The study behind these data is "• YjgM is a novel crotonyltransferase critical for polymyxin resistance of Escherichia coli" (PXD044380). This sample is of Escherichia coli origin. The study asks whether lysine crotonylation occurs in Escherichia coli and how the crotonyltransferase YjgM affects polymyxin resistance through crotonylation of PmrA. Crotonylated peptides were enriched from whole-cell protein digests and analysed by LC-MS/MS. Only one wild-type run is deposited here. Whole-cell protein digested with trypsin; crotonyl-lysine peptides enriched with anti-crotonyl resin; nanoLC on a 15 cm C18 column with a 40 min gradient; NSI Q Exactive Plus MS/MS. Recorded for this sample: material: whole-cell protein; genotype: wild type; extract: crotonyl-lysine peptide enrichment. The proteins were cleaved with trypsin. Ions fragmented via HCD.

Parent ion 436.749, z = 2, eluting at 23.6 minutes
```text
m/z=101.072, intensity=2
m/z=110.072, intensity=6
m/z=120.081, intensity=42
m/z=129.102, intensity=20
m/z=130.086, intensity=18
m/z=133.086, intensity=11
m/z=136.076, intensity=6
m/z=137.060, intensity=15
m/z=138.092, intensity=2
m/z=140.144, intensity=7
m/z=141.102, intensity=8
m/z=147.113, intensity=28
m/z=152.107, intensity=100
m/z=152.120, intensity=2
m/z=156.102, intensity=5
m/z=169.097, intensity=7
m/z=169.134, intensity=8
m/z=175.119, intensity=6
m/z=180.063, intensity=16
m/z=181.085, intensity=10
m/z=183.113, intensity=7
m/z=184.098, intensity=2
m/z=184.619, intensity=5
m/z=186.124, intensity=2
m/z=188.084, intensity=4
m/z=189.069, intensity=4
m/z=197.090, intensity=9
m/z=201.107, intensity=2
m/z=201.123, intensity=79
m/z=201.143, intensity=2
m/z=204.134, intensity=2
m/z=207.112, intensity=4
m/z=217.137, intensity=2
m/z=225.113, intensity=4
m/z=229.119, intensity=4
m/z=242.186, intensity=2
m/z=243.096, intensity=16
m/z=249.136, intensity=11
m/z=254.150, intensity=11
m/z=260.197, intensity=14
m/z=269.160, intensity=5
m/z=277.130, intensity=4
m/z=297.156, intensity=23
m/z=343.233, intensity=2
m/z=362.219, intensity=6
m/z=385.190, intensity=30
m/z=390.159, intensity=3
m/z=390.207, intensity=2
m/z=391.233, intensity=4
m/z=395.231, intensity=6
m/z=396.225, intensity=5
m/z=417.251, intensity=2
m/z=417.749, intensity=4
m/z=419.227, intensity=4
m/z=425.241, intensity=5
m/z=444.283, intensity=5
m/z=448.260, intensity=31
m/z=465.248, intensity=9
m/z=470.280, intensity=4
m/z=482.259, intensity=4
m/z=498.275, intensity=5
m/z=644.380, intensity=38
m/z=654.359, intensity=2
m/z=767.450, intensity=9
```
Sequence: DLK[Crotonyl]GMIK (0.99)
Modified residues: crotonylation on K3
Elemental formula: C39H69N9O11S
Calculated monoisotopic mass: 871.4837 Da
Intensity explained: 40%
Bond coverage: 5 of 6
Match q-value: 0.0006
Species: Escherichia coli
Measured neutral mass: 871.483 Da
Stretches of unproven order: D1-L2
Interpreted peaks: y1-18 = 129.102; y1-17 = 130.086; y1 = 147.113; a2 = 201.123; b2 = 229.119; y2-18 = 242.186; y2 = 260.197; internal-K[Crotonyl]GM = 385.190; y3 = 391.233; b3 = 425.241; y4 = 448.260; b4 = 482.259; internal-LK[Crotonyl]GM = 498.275; y5 = 644.380